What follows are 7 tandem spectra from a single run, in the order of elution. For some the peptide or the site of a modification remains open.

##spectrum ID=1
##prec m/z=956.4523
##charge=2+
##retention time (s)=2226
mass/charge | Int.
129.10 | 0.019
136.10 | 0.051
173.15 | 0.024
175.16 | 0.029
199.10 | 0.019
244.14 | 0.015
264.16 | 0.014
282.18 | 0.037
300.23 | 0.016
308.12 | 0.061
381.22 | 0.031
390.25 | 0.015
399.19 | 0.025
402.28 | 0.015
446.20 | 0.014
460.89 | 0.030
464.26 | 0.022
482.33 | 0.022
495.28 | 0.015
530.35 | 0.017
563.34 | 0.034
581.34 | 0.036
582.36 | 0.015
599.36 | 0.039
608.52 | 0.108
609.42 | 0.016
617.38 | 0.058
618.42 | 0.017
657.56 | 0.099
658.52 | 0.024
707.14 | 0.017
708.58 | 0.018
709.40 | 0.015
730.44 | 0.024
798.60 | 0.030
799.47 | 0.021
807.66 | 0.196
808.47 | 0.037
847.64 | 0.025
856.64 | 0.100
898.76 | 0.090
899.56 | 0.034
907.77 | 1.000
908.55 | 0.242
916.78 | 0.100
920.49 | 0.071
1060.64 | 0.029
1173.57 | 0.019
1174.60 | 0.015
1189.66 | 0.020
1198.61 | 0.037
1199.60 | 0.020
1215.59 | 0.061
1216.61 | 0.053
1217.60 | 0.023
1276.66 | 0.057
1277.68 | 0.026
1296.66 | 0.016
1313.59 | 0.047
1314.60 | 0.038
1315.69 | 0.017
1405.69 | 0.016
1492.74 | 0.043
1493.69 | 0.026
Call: SLPTTVPES[Phospho]PNYRNTR (0.98)
Precursor mass error: +0.7 ppm
Taxon: Homo sapiens
Ion assignments: 136.10 is imm. Y | 173.15 is a2 | 175.16 is y1 | 381.22 is b4-18 | 390.25 is y3 | 399.19 is b4 | 482.33 is b5-18 | 581.34 is b6-18 | 582.36 is b6-18 M+1 | 599.36 is b6 | 608.52 is y10-98(2+) | 657.56 is y10(2+) | 856.64 is y14(2+) | 907.77 is precursor-98(2+) | 920.49 is y7 | 1198.61 is y9-18 | 1215.59 is y10-98 | 1313.59 is y10

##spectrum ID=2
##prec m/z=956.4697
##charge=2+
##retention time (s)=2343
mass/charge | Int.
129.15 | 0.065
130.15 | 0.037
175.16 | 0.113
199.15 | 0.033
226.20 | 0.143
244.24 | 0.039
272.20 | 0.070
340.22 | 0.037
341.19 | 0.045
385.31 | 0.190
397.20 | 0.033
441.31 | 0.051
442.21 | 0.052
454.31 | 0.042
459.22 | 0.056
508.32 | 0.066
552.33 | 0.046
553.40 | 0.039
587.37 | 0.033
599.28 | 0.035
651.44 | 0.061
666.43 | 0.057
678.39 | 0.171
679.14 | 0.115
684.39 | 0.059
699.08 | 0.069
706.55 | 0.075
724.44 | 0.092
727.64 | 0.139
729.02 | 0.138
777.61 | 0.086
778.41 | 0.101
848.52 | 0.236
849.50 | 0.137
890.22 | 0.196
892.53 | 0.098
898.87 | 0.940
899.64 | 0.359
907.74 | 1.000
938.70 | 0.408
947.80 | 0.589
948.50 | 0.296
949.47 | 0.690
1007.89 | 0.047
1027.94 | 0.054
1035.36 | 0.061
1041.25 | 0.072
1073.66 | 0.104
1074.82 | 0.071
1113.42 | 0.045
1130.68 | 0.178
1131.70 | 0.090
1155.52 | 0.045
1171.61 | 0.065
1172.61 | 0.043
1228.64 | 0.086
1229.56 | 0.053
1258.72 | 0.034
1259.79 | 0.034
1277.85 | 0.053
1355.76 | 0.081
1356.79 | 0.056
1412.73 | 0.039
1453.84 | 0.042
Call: QNDTPKGPQPPTVS[Phospho]PIR (0.98)
Precursor mass error: -0.2 ppm
Taxon: Homo sapiens
Ion assignments: 175.16 is y1 | 226.20 is b2-17 | 340.22 is b3-18 | 341.19 is b3-17 | 385.31 is y3 | 441.31 is b4-18 | 442.21 is b4-17 | 454.31 is y4-98 | 459.22 is b4 | 552.33 is y4 | 651.44 is y5 | 666.43 is b6-18 | 678.39 is y13-98(2+) | 684.39 is b6 | 724.44 is b7-17 | 727.64 is y13(2+) | 729.02 is y14-98(2+) | 848.52 is y8-98 | 892.53 is y16(2+) | 907.74 is precursor-98(2+) | 947.80 is precursor-18(2+) | 948.50 is b9-18 | 949.47 is b9-17 | 1073.66 is y10-98 | 1074.82 is y10-98 M+1 | 1130.68 is y11-98 | 1131.70 is y11-98 M+1 | 1171.61 is y10 | 1172.61 is y10 M+1 | 1228.64 is y11 | 1229.56 is y11 M+1 | 1258.72 is y12-98 | 1355.76 is y13-98 | 1453.84 is y13

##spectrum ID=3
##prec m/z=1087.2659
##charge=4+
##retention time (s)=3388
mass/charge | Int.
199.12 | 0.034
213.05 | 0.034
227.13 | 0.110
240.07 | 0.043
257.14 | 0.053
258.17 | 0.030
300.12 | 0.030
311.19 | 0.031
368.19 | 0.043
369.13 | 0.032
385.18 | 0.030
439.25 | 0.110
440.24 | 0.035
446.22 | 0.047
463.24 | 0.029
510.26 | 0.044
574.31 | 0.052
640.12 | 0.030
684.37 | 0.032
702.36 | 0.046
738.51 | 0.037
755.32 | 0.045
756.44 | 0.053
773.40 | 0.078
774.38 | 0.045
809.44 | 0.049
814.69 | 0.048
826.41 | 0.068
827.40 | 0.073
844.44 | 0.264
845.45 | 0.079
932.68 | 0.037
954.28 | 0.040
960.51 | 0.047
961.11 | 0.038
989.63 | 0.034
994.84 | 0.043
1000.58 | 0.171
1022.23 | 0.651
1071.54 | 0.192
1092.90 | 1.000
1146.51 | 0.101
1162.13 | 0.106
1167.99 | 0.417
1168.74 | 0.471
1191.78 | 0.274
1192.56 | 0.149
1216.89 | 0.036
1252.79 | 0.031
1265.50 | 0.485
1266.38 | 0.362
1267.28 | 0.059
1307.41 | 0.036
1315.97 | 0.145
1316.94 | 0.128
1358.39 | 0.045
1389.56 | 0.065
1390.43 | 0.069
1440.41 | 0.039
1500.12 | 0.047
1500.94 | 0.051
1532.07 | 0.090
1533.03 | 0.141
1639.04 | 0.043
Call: STEQQQAAPEPDPSTM[Oxidation]TPQEQQQYWYRQHLLSLQQR with an M+2 precursor (0.25); alternatively STEQQQAAPEPDPSTM[Oxidation]TPQEQQQ[Deamidated]YWYRQHLLSLQQR with an M+1 precursor (0.25); alternatively STEQQQAAPEPDPSTM[Oxidation]TPQEQQQYWYRQ[Deamidated]HLLSLQQR with an M+1 precursor (0.20); alternatively STEQQQAAPEPDPSTM[Oxidation]TPQEQQQYWYRQHLLSLQQ[Deamidated]R with an M+1 precursor (0.10); alternatively none of these (0.20)
Deamidation and a 13C precursor both add about 1 Da.
Ion assignments, assuming the first: 300.12 is b3-18 | 446.22 is b4 | 574.31 is b5 | 640.12 is y10(2+) | 684.37 is b6-18 | 702.36 is b6 | 755.32 is b7-18 | 756.44 is b7-17 | 773.40 is b7 | 774.38 is b7 M+1 | 814.69 is y12(2+) | 826.41 is b8-18 | 827.40 is b8-17 | 844.44 is b8 | 845.45 is b8 M+1 | 1167.99 is y28(3+) | 1216.89 is y18(2+) | 1265.50 is y19(2+) | 1315.97 is y20(2+) | 1389.56 is y21(2+) | 1532.07 is y24(2+)

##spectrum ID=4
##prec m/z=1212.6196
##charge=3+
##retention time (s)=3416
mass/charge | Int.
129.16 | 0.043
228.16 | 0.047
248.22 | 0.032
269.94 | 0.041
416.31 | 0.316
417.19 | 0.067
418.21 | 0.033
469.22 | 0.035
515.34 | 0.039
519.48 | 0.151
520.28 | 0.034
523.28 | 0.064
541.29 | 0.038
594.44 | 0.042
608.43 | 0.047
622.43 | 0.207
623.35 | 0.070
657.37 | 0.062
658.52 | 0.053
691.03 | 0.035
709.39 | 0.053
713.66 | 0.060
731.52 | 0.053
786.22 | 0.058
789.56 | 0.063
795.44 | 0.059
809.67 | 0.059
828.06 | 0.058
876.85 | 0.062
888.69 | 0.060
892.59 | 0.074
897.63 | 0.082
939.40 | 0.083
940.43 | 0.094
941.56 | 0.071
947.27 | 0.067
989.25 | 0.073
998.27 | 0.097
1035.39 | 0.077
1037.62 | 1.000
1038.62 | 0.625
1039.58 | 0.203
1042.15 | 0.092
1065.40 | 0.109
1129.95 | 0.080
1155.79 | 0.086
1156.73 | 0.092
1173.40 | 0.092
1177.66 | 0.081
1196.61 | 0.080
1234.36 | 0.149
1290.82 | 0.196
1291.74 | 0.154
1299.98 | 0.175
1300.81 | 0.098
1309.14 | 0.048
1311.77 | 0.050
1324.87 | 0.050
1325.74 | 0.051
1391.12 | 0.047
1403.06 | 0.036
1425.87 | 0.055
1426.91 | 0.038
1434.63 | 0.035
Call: VQEGKDSAHLMNGPISQTTSQTSSIPPLSQVPATK with an M+1 precursor (0.80); alternatively VQEGKDSAHLMN[Deamidated]GPISQTTSQTSSIPPLSQVPATK (0.10)
Deamidation and a 13C precursor both add about 1 Da.
Taxon: Homo sapiens
Ion assignments, assuming the first: 129.16 is y1-18 | 228.16 is b2 | 248.22 is y2 | 416.31 is y4 | 417.19 is y4 M+1 | 515.34 is y5 | 519.48 is y10(2+) | 657.37 is b6 | 789.56 is b15(2+) | 940.43 is y9 | 941.56 is y9 M+1 | 998.27 is b19(2+) or b29(3+) | 1037.62 is y10 | 1038.62 is y10 M+1 | 1155.79 is b22(2+) | 1173.40 is y34-18(3+) | 1196.61 is b11 | 1234.36 is b24-18(2+) | 1290.82 is b25-18(2+) | 1299.98 is b25(2+) | 1324.87 is y13 | 1325.74 is y13 M+1 | 1425.87 is y14 | 1426.91 is y14 M+1

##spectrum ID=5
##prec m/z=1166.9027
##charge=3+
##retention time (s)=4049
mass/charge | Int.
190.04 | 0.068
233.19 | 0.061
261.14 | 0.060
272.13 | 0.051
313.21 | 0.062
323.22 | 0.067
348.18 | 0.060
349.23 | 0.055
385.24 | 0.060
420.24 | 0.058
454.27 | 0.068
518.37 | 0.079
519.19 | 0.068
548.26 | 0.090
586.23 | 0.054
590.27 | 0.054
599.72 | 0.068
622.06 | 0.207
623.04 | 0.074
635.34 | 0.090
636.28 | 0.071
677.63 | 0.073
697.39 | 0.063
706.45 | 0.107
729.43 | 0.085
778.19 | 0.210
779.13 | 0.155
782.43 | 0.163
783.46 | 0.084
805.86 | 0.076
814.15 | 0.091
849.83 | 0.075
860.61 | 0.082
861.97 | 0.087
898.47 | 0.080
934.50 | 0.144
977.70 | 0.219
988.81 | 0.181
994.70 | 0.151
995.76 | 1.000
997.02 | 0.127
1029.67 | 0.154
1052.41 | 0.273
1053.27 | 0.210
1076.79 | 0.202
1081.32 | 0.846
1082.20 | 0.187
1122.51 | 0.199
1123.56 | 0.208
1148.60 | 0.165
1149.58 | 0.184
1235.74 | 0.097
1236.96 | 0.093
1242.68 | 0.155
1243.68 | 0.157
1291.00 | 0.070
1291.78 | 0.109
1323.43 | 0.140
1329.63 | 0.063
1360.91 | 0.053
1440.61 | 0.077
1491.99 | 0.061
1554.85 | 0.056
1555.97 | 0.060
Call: SALPYSSFSSDQGLGESSAAPSQPITAVKDM[Oxidation]PVR with an M+2 precursor (0.80); alternatively SALPYSSFSSDQGLGESSAAPSQ[Deamidated]PITAVKDM[Oxidation]PVR with an M+1 precursor (0.05); alternatively none of these (0.15)
Deamidation and a 13C precursor both add about 1 Da.
Taxon: Homo sapiens
Ion assignments, assuming the first: 272.13 is b3 | 518.37 is y4 | 622.06 is y11(2+) | 706.45 is b7 | 729.43 is y13(2+) | 778.19 is y14(2+) | 860.61 is y7 | 1076.79 is y21-18(2+) | 1235.74 is y24(2+) | 1242.68 is y11 | 1440.61 is b14 | 1554.85 is y14

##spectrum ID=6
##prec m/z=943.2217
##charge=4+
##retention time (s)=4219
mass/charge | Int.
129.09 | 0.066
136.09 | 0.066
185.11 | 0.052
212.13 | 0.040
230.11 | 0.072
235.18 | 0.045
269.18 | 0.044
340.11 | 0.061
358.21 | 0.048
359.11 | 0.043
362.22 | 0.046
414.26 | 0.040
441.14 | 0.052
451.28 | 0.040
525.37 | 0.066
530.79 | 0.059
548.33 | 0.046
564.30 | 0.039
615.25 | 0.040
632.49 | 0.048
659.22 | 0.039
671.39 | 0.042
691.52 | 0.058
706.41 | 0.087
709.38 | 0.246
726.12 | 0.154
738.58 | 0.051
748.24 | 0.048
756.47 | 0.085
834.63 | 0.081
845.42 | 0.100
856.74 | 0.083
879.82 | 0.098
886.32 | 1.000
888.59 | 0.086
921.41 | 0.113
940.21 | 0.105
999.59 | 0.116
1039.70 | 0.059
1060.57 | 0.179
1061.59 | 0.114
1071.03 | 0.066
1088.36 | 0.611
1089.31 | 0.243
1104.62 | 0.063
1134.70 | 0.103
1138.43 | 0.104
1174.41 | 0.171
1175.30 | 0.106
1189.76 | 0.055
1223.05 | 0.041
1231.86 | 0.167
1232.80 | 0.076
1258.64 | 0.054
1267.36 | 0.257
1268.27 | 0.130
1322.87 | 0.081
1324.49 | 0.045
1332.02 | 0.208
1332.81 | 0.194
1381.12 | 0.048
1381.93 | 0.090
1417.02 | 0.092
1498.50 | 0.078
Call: GATGATTTIYAVEADGDPNAGFEKNKEPGEIQYLIK with an M+1 precursor (0.95)
Taxon: Homo sapiens
Ion assignments: 136.09 is imm. Y | 212.13 is b3-18 | 230.11 is b3 | 340.11 is b5-18 | 358.21 is b5 | 441.14 is b6-18 | 530.79 is y9(2+) | 726.12 is y19(3+) | 756.47 is b9-18 | 845.42 is y23(3+) or y14(2+) | 888.59 is y7-18 or y24(3+) | 921.41 is y25(3+) | 999.59 is y27(3+) | 1039.70 is y18(2+) | 1060.57 is y9 | 1061.59 is y9 M+1 | 1088.36 is y19(2+) | 1174.41 is y21(2+) | 1189.76 is y10 | 1231.86 is y22(2+) | 1267.36 is y23(2+) | 1322.87 is y24-18(2+) | 1332.02 is y24(2+) | 1381.12 is y25(2+) | 1417.02 is y26(2+) | 1498.50 is y27(2+)

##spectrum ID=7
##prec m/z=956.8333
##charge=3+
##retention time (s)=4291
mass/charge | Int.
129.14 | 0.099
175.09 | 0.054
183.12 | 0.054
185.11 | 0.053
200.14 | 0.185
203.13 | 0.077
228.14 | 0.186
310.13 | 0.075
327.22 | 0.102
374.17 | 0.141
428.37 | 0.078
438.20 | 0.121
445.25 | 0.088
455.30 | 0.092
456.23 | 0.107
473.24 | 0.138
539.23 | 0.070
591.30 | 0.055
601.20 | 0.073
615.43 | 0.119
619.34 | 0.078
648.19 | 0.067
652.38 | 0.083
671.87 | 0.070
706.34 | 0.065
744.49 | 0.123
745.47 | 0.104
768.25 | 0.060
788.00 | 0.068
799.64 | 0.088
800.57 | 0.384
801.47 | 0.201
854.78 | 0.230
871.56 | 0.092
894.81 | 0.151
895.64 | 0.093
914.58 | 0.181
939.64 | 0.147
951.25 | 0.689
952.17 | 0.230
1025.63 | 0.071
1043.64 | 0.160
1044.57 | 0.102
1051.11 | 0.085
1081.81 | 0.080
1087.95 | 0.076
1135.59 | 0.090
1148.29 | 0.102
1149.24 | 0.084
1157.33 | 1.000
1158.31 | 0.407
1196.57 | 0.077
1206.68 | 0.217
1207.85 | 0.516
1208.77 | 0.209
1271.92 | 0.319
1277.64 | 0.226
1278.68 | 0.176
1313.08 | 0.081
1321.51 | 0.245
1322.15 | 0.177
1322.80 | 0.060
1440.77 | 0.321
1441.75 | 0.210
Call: QVVQTPN[Deamidated]TVLSTPFRTPSNGAEGLTPR (0.35); alternatively QVVQTPNTVLSTPFRTPSN[Deamidated]GAEGLTPR (0.10); alternatively none of these (0.55)
Same sequence; the site is what is uncertain.
Ion assignments, assuming the first: 175.09 is y1 | 200.14 is a2 | 228.14 is b2 | 310.13 is b3-17 | 327.22 is b3 | 438.20 is b4-17 | 455.30 is b4 | 539.23 is b5-17 | 768.25 is b7 | 800.57 is y8 or y15(2+) | 894.81 is y17(2+) | 914.58 is y9 | 1051.11 is y20(2+) | 1081.81 is b10 | 1148.29 is y22-18(2+) | 1157.33 is y22(2+) | 1207.85 is y23(2+) | 1271.92 is y24(2+) | 1321.51 is y25(2+)

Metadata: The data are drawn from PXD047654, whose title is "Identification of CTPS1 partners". The sample was obtained from Homo sapiens. The sample: strain: HEK293T; material: cells; extract: GFP-Trap immunoprecipitate, on-bead tryptic digest. The digest was prepared with trypsin. Instrument used: Orbitrap Fusion. Fragmentation used: HCD. Fragment tolerance: 0.5 m/z.